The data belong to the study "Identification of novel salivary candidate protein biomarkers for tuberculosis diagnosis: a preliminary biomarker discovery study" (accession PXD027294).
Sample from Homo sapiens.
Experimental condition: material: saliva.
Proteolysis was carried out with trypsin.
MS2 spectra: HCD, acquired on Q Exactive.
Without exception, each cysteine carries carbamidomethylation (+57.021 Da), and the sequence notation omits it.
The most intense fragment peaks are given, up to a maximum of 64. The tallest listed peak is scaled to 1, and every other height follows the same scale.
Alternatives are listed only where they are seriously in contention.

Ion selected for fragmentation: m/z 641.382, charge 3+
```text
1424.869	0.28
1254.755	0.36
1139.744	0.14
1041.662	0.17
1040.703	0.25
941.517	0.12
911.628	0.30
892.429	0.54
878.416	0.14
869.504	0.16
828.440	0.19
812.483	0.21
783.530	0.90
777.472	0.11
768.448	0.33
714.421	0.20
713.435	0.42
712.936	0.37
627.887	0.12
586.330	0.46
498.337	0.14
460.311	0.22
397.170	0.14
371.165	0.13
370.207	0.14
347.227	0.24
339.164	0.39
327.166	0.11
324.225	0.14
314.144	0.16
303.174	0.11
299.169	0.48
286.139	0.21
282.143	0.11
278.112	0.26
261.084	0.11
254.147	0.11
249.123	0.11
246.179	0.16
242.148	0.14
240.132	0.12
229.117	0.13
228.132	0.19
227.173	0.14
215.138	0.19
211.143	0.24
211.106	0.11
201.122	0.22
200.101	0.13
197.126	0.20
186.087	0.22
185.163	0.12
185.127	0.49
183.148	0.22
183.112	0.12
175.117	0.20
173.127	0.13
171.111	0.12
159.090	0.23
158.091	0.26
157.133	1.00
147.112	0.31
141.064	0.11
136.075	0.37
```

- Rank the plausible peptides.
  #1 ALNAQGLDVEKPLILTVK (firm)

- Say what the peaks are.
  157.133 → a2
783.530 → y7
185.127 → b2
299.169 → b3
713.435 → y13^2 13C
712.936 → y13^2
1254.755 → y11
768.448 → y14-NH3^2
147.112 → y1
911.628 → y8
1424.869 → y13
158.091 → int. NA-CO
211.143 → int. PL
347.227 → y3
186.087 → int. NA
201.122 → int. TV
183.148 → int. PL-CO
460.311 → y4
286.139 → int. GLD
812.483 → y15^2
197.126 → int. LT-H2O
228.132 → int. LN
215.138 → int. LT
869.504 → y16^2
246.179 → y2
314.144 → int. NAQ
324.225 → int. PLI
1139.744 → y10
370.207 → b4
227.173 → int. LI
200.101 → int. AQ
371.165 → int. NAQG
173.127 → int. TV-CO
229.117 → int. LD
171.111 → int. GL
183.112 → int. TV-H2O
627.887 → y11^2
282.143 → b3-NH3

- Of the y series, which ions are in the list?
  y1, y2, y3, y4, y7, y8, y10, y11, y13, y15 and y16.

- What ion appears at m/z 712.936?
  At m/z 712.936 the ion is y13^2, which denotes the last 13 residues (GLDVEKPLILTVK), charge 2+.

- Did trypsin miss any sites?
  Zero.